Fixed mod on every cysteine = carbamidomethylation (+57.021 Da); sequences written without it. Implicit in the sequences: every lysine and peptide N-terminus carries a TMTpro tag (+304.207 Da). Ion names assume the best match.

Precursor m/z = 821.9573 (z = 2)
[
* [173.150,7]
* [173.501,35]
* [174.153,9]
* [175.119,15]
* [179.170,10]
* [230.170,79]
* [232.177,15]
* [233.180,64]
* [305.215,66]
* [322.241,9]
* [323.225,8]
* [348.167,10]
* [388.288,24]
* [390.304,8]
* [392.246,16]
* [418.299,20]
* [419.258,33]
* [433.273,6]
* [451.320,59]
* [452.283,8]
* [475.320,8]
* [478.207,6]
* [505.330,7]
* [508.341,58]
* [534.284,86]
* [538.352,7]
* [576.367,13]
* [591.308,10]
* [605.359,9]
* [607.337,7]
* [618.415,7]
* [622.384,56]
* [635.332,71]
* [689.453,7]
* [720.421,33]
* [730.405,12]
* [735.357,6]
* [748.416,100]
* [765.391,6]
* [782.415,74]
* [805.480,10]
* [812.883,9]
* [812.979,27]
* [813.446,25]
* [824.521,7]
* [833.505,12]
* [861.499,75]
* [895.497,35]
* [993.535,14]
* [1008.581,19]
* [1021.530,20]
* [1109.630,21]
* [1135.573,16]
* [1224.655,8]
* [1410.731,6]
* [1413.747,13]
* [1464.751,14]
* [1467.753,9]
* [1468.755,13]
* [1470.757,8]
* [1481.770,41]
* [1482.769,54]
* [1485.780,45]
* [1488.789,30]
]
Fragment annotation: 451.32 = y1, 508.34 = y2, 622.38 = y3, 782.42 = y4, 895.50 = y5, 1008.58 = y6, 1109.63 = y7, 1224.66 = y8, 419.26 = b1, 534.28 = b2, 635.33 = b3, 748.42 = b4, 861.50 = b5, 1021.53 = b6, 1135.57 = b7, 605.36 = y3-NH3, 765.39 = y4-NH3, 730.41 = b4-H2O, 607.34 = a3, 720.42 = a4, 833.51 = a5, 993.54 = a6, 813.45 = prec-NH3++, 305.22 = cleaved tag
Putative IDs:
1. NDTLLCNGK (99%)
Formula: C57[13C]14H121N15[15N]4O22S | Theoretical neutral mass: 1641.9005 Da | Backbone bonds with an ion: 8 of 8 | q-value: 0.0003 | Residues the ladder does not order: none

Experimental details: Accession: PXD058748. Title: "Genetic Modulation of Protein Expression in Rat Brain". The biological source of the sample is Rattus norvegicus. Experimental condition: material: whole brain. Proteolysis: trypsin. Measured on Orbitrap Fusion (HCD).